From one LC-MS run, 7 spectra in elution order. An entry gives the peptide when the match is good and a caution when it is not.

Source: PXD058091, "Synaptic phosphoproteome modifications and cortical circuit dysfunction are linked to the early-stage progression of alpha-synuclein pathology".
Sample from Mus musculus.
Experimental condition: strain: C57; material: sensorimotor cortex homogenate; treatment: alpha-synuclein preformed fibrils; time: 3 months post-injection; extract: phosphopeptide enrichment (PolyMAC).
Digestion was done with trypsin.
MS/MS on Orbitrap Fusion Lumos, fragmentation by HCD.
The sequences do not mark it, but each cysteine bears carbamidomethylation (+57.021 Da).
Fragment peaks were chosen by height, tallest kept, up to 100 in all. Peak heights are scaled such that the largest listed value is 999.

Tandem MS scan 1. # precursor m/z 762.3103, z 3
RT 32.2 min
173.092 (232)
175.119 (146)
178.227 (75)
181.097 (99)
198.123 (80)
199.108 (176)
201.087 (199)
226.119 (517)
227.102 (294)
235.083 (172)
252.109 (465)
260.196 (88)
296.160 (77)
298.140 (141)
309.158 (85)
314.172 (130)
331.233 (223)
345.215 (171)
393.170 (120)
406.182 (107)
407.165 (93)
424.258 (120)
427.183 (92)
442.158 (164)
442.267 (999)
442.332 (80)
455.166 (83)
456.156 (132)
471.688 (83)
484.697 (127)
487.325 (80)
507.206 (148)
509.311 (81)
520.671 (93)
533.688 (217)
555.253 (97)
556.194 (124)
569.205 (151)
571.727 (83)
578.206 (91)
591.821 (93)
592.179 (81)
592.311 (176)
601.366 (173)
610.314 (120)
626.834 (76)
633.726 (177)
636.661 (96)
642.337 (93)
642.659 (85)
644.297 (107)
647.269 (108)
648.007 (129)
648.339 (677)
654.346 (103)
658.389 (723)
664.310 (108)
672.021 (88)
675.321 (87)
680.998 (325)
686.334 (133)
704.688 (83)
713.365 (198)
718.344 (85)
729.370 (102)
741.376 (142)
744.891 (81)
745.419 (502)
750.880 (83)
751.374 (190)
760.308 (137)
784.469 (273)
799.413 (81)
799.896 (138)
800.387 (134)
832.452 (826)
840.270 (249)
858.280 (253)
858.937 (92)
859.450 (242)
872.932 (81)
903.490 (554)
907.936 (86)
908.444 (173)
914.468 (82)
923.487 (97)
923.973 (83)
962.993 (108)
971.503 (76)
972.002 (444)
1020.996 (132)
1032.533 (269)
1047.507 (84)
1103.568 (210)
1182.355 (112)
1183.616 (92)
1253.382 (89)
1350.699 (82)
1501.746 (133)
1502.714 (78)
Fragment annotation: 260.196 y2+ +LK, 331.233 y3+ +A, 487.325 y5+ +GV, 601.366 y7+ +GG, 658.389 y8+ +G, 745.419 y9+ +S, 832.452 y10+ +S, 903.490 y11+ +A, 1032.533 y12+ +E, 1103.568 y13+ +A, 252.109 b2+ +NH, 406.182 b4+ +PG, 1182.355 b10+, 1253.382 b11+ +A, 235.083 b2-NH3+, 858.280 b8-H3PO4+, 578.206 b11-H3PO4++, 298.140 internal-PEA, 427.183 internal-PEAE
Call: NHPGS(+79.97)DTS(+79.97)PEAEASSGGGGVALK
P(correct): 55%
Alternatives: NHPGSDT(+79.97)S(+79.97)PEAEASSGGGGVALK [35%]; NHPGS(+79.97)DT(+79.97)SPEAEASSGGGGVALK [10%]
The doubt is over which residue is modified.
Protein match: Large neutral amino acids transporter small subunit 2 (Slc7a8, Q9QXW9)
Observed mass: 2283.909 Da

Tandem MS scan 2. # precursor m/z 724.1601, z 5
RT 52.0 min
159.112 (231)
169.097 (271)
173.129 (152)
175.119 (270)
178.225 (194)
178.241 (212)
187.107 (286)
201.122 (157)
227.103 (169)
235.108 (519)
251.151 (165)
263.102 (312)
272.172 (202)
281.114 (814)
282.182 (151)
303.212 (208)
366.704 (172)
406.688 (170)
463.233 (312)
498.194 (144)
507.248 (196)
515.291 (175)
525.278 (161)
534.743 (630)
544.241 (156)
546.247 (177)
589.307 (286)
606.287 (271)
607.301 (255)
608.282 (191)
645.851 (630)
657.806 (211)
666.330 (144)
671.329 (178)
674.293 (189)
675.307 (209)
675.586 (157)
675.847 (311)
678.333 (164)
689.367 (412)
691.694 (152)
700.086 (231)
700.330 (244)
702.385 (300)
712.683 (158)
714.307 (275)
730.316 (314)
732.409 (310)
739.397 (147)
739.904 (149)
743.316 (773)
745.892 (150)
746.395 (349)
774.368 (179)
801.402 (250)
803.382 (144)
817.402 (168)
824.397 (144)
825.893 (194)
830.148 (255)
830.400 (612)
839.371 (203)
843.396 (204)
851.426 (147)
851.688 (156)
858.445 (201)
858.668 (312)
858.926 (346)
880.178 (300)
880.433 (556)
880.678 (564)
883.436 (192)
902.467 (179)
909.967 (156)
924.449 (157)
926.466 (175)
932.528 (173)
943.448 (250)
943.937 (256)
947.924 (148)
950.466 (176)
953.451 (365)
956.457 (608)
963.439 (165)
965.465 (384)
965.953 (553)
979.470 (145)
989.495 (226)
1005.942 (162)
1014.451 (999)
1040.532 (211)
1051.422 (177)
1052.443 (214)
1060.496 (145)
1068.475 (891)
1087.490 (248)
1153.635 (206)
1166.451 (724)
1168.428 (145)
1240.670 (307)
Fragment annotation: 175.119 y1+ +R, 507.248 y5+, 732.409 y7+ +PK, 366.704 y7++, 1087.490 y10+ +STS(+79.97), 544.241 y10++, 657.806 y12++ +NI, 1014.451 y18++, 950.466 y26+++, 187.107 b2+ +VS, 515.291 b5+ +IQS, 1240.670 b12+, 902.467 y9-H3PO4+, 989.495 y10-H3PO4+, 965.465 y18-H3PO4++, 1005.942 y18-NH3++, 169.097 b2-H2O+, 282.182 b3-H2O+, 159.112 a2+
Call: VSIQSRPGSSQLVHIPEETQENISTS(+79.97)PKSSSAR
P(correct): 75%
Alternatives: VSIQSRPGSSQLVHIPEETQENIST(+79.97)SPKSSSAR [10%]; VSIQSRPGSSQLVHIPEETQENIS(+79.97)TSPKSSSAR [5%]
The doubt is over which residue is modified.
Protein match: Phospholipid phosphatase-related protein type 4 (Plppr4, Q7TME0)
Observed mass: 3615.764 Da

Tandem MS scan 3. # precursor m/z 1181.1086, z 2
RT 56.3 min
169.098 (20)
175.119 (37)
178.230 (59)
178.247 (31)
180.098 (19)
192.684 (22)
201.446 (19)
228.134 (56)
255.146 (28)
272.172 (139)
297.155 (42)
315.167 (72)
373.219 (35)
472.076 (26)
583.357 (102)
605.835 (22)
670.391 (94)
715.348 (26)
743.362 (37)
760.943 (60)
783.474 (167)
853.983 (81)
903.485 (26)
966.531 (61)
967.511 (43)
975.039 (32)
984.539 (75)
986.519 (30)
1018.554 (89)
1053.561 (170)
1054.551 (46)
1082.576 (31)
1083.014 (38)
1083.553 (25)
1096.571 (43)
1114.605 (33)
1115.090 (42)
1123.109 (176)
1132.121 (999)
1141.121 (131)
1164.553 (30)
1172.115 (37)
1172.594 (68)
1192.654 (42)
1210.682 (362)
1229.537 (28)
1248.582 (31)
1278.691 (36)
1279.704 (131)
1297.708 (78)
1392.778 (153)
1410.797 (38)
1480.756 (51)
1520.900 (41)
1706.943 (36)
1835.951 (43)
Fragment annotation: 175.119 y1+ +R, 272.172 y2+ +P, 373.219 y3+ +T, 583.357 y5+ +PL, 670.391 y6+ +S, 783.474 y7+ +I, 1210.682 y11+, 605.835 y11++, 228.134 b2+ +VQ, 315.167 b3+ +S, 743.362 b7+, 984.539 b9+ +KL, 1248.582 b11+ +S(+79.97)P, 255.146 y2-NH3+, 1192.654 y11-H2O+, 1279.704 y12-H3PO4+, 1392.778 y13-H3PO4+, 1520.900 y14-H3PO4+, 760.943 y14-H3PO4++, 1706.943 y16-H3PO4+, 853.983 y16-H3PO4++, 975.039 y18-H3PO4++, 1018.554 y19-H3PO4++, 1082.576 y20-H3PO4++, 297.155 b3-H2O+, 966.531 b9-H2O+, 967.511 b9-NH3+, 1053.561 b10-H3PO4+, 1278.691 b12-H3PO4+, 1480.756 b14-H3PO4+, 1132.121 prec-H3PO4++, 1172.115 prec-H2O++, 1172.594 prec-NH3++
Call: VQSLEGEKLS(+79.97)PKSDISPLTPR
P(correct): 98%
Alternatives: nothing close
Matched intensity: 77%
Protein match: Microtubule-associated protein 1B (Map1b, P14873)
Observed mass: 2360.203 Da

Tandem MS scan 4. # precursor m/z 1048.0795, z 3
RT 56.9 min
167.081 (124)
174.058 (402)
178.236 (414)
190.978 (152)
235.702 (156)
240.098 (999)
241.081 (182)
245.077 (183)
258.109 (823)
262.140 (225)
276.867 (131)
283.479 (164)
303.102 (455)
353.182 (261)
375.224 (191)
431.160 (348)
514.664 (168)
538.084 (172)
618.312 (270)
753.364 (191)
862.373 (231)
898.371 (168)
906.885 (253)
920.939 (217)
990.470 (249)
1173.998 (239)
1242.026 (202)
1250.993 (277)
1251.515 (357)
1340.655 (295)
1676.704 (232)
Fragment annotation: 262.140 y2+ +DK, 375.224 y3+ +L, 618.312 y5+ +QD, 862.373 y7+ +ED, 990.470 y8+ +K, 174.058 b1+ +(+42.01)-M, 303.102 b2+ +E, 431.160 b3+ +Q, 906.885 y16-H3PO4++, 1250.993 y22-H3PO4++, 240.098 internal-GAE-H2O, 258.109 internal-GAE
Call: (+42.01)-MEQLSDEEIDHGAEEDS(+79.97)DKEDQDLDK
P(correct): 75%
Alternatives: (+42.01)-MEQLS(+79.97)DEEIDHGAEEDSDKEDQDLDK [15%]
The doubt is over which residue is modified.
Protein match: Ras association (RalGDS/AF-6) and pleckstrin homology domains 1 (Raph1, F2Z3U3)
Observed mass: 3141.217 Da

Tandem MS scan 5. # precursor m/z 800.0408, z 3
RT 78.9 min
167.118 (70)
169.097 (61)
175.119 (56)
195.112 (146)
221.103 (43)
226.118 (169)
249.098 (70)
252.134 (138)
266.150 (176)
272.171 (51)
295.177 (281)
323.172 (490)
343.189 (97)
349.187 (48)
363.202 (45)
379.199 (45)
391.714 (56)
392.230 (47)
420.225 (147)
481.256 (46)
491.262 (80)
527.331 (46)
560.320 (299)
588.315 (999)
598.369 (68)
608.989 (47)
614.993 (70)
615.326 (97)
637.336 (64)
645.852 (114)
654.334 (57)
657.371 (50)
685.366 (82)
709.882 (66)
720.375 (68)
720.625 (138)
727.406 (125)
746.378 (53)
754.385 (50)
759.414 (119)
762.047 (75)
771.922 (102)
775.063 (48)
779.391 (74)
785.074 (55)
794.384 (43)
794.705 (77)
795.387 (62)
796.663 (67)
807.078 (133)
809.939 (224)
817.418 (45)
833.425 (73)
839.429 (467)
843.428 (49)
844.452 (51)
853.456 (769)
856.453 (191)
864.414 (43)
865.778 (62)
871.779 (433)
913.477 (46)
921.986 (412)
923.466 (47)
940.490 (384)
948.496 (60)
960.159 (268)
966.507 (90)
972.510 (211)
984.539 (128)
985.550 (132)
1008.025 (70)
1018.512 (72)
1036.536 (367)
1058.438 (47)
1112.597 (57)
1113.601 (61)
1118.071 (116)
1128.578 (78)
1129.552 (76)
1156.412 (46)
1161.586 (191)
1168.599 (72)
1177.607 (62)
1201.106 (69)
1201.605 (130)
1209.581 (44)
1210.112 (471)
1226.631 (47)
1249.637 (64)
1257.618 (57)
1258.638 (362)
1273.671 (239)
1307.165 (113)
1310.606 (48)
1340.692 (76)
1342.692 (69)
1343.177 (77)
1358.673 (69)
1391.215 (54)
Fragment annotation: 175.119 y1+ +R, 272.171 y2+ +P, 527.331 y5+ +ALA, 598.369 y6+ +A, 727.406 y7+ +E, 856.453 y8+ +E, 984.539 y9+ +K, 1112.597 y10+ +Q, 1340.692 y12+ +DL, 844.452 y15++ +TFV, 839.429 y8-NH3+, 249.098 b2-NH3+, 1156.412 b9-NH3+, 985.550 y9+ iso1, 1113.601 y10+ iso1
Call: QHSY(+79.97)DTFVDLQKEEAALAPR
P(correct): 85%
Alternatives: anything else [15%]
Matched intensity: 12%
Protein match: Glutamate receptor ionotropic, NMDA 2B (Grin2b, Q01097)
Observed mass: 2397.101 Da

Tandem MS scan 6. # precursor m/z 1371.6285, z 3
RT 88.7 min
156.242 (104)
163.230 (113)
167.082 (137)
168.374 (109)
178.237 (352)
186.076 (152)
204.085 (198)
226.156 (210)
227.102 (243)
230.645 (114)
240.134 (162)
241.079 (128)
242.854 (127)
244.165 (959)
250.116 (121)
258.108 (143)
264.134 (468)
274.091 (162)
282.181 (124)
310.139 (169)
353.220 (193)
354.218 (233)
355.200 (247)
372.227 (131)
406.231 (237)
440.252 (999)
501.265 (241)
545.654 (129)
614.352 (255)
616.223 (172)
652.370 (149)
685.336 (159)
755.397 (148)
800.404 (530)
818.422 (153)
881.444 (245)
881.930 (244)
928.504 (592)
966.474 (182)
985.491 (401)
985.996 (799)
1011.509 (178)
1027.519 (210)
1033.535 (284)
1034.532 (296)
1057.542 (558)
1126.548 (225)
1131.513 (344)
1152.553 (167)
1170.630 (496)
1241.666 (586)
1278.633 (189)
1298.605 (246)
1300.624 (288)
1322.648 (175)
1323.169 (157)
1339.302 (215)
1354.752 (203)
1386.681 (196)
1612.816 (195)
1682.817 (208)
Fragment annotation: 244.165 y2+ +PK, 372.227 y3+ +Q, 501.265 y4+ +E, 614.352 y5+ +L, 800.404 y7+ +GE, 928.504 y8+ +K, 1057.542 y9+ +E, 1170.630 y10+ +L, 1241.666 y11+ +A, 1354.752 y12+ +L, 1612.816 y14+ +EE, 985.491 y17++ +PEM, 1131.513 b10+, 226.156 y2-H2O+, 355.200 y3-NH3+, 353.220 b3-H2O+, 440.252 b4-H3PO4+, 1033.535 b10-H3PO4+, 227.102 internal-PE, 258.108 internal-EQ, 616.223 internal-PEMEE, 985.996 y17++ iso1, 1034.532 b10-H3PO4+ iso1
Call: KLES(+79.97)PPPSTNPFLEDETT(+79.97)PEMEELALEKGELEQPK
P(correct): 55%
Alternatives: KLES(+79.97)PPPSTNPFLEDET(+79.97)TPEMEELALEKGELEQPK [15%]; KLESPPPS(+79.97)TNPFLEDETT(+79.97)PEMEELALEKGELEQPK [10%]; anything else [20%]
The doubt is over which residue is modified.
Observed mass: 4111.864 Da

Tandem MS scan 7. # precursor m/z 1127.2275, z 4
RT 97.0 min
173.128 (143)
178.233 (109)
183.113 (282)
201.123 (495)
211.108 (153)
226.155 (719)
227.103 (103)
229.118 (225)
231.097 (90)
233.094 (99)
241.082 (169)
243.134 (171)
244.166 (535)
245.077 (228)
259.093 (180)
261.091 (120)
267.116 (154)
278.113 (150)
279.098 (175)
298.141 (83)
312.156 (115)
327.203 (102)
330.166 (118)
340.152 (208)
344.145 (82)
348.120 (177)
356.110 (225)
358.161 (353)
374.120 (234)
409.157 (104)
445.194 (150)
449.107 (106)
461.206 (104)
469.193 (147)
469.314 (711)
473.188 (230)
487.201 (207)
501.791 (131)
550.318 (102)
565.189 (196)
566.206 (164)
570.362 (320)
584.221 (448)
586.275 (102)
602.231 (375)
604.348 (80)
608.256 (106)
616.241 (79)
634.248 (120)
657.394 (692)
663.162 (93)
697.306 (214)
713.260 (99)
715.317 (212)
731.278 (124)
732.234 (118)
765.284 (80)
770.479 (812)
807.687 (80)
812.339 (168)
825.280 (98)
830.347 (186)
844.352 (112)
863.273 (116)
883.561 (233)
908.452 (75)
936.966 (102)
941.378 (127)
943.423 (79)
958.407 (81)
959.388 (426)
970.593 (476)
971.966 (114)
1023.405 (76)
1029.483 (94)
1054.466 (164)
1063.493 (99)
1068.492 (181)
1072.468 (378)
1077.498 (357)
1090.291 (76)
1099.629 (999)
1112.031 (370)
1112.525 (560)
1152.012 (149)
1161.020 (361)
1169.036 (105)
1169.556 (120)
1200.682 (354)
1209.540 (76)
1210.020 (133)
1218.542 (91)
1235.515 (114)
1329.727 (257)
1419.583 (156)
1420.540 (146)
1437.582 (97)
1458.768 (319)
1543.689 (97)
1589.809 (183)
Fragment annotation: 244.166 y2+ +PK, 469.314 y4+ +PK, 570.362 y5+ +T, 657.394 y6+ +S, 770.479 y7+ +L, 883.561 y8+ +I, 970.593 y9+ +S, 1099.629 y10+ +E, 550.318 y10++, 1200.682 y11+ +T, 1329.727 y12+ +E, 1458.768 y13+ +E, 1589.809 y14+ +M, 908.452 y16++ +PE, 936.966 y17++ +G, 229.118 b2+ +EV, 358.161 b3+ +E, 487.201 b4+ +E, 602.231 b5+ +D, 715.317 b6+ +L, 830.347 b7+ +D, 959.388 b8+ +E, 1072.468 b9+ +L, 1437.582 b12+ +YDS, 226.155 y2-H2O+, 1161.020 y21-H3PO4++, 211.108 b2-H2O+, 340.152 b3-H2O+, 469.193 b4-H2O+, 584.221 b5-H2O+, 697.306 b6-H2O+, 812.339 b7-H2O+, 941.378 b8-H2O+, 1054.466 b9-H2O+, 1419.583 b12-H2O+, 201.123 a2+, 330.166 a3+, 227.103 internal-PE, 231.097 internal-ET, 233.094 internal-EM-CO, 241.082 internal-EE-H2O, 243.134 internal-EL, 245.077 internal-ED, 259.093 internal-EE, 261.091 internal-EM, 278.113 internal-YN, 279.098 internal-YD, 327.203 internal-TPK, 344.145 internal-DLD, 356.110 internal-EED-H2O, 374.120 internal-EED, 409.157 internal-MYN, 445.194 internal-DSLE, 461.206 internal-SLEM, 473.188 internal-VEED
Call: EVEEDLDELYDSLEMYNPS(+79.97)DS(+79.97)GPEMEETESILSTPKPK
P(correct): 95%
Alternatives: nothing close
Matched intensity: 71%
Protein match: Phosphofurin acidic cluster sorting protein 1 (Pacs1, Q8K212)
Observed mass: 4504.881 Da